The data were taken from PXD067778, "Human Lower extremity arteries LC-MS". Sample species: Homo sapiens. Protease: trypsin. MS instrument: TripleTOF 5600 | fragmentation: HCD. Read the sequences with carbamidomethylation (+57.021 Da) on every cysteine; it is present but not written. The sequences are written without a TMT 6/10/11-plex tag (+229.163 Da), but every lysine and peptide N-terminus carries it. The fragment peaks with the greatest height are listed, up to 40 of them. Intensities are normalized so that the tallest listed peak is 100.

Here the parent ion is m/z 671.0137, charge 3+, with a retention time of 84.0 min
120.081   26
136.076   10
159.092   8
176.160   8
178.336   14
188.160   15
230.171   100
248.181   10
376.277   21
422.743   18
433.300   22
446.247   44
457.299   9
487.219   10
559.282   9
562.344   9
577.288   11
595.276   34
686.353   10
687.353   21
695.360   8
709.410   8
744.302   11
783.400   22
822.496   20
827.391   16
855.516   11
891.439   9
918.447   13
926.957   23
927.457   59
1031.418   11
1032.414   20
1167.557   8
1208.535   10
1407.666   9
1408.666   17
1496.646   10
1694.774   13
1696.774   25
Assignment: TDMFQTVDLFEGK, carrying a sodium ion in place of a proton (+21.982 Da) at an undetermined site
Confidence: very likely, 90%
Alternatives: none found
Source protein: Transgelin (TAGLN, Q01995); Position in protein: 109-121; Species: Homo sapiens
Interpreted peaks:
120.081   26 [immonium F]
136.076   10 [?]
159.092   8 [?]
176.160   8 [?]
178.336   14 [?]
188.160   15 [?]
230.171   100 [cleaved tag]
248.181   10 [?]
376.277   21 [y1]
422.743   18 [?]
433.300   22 [y2]
446.247   44 [b2]
457.299   9 [?]
487.219   10 [?]
559.282   9 [b3-H2O]
562.344   9 [y3]
577.288   11 [b3]
595.276   34 [?]
686.353   10 [?]
687.353   21 [?]
695.360   8 [?]
709.410   8 [y4]
744.302   11 [?]
783.400   22 [y11++]
822.496   20 [y5]
827.391   16 [?]
855.516   11 [?]
891.439   9 [?]
918.447   13 [?]
926.957   23 [?]
927.457   59 [?]
1031.418   11 [?]
1032.414   20 [?]
1167.557   8 [?]
1208.535   10 [?]
1407.666   9 [?]
1408.666   17 [?]
1496.646   10 [?]
1694.774   13 [?]
1696.774   25 [?]